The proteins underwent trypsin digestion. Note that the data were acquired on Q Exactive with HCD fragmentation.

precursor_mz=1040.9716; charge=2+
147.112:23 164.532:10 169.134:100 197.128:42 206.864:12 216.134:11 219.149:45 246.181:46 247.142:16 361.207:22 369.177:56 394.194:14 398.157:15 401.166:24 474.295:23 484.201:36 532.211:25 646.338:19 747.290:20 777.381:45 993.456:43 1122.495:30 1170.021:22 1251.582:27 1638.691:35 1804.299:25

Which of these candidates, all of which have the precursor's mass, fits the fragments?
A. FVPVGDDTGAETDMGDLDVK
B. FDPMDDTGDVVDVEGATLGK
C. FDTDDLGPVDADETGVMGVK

Option A: FVPVGDDTGAETDMGDLDVK. Matches (b and y ions) = 10 for A, 1 for B and 2 for C.

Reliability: 99%
Ions assigned: 147.112 (y1), 246.181 (y2), 361.207 (y3), 474.295 (y4), 646.338 (y6), 777.381 (y7), 993.456 (y9), 1122.495 (y10), 1638.691 (y16), 247.142 (b2), 219.149 (a2), 169.134 (int VP-CO), 197.128 (int VP), 369.177 (int PVGD), 401.166 (int GDLD), 484.201 (int PVGDD)